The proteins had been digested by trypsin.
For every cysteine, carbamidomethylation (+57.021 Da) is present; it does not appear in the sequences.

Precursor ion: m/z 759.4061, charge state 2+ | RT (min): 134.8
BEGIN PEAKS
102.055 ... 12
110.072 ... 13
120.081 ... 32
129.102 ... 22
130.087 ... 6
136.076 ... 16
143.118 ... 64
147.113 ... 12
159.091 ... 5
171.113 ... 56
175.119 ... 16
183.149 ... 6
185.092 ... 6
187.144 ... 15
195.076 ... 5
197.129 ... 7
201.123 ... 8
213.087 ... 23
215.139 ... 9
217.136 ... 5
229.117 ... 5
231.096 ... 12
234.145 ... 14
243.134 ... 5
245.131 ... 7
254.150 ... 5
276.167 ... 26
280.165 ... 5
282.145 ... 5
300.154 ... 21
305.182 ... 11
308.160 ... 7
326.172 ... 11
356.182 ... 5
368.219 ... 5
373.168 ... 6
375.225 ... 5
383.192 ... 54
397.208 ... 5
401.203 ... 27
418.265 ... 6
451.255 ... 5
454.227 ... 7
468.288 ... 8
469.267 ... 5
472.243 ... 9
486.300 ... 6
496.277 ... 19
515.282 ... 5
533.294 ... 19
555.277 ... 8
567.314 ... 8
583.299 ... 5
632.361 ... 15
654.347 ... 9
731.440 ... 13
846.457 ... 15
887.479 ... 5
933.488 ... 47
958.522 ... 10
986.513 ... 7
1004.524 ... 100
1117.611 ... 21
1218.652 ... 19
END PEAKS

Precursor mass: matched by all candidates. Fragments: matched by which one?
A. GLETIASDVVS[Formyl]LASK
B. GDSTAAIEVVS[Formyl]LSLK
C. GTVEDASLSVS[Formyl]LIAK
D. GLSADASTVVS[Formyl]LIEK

It is A, GLETIASDVVS[Formyl]LASK. Compare the matched b and y ions: 14 for A, 1 for B, 1 for C and 2 for D.

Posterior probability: 90%
Fragment ions: 102.055 -> immonium E, 129.102 -> y1-H2O, 130.087 -> y1-NH3, 143.118 -> a2, 147.113 -> y1, 171.113 -> b2, 187.144 -> internal TI-CO, 197.129 -> internal TI-H2O, 201.123 -> internal S[Formyl]L-CO, 213.087 -> internal ET-H2O, 215.139 -> internal TI, 229.117 -> internal S[Formyl]L, 231.096 -> internal ET, 234.145 -> y2, 243.134 -> internal LE, 282.145 -> b3-H2O, 300.154 -> b3, 305.182 -> y3, 373.168 -> internal ASDV, 383.192 -> b4-H2O, 401.203 -> b4, 418.265 -> y4, 496.277 -> b5-H2O, 515.282 -> y5-H2O, 533.294 -> y5, 567.314 -> b6-H2O, 632.361 -> y6, 654.347 -> b7-H2O, 846.457 -> y8, 933.488 -> y9, 986.513 -> y10-H2O, 1004.524 -> y10, 1117.611 -> y11, 1218.652 -> y12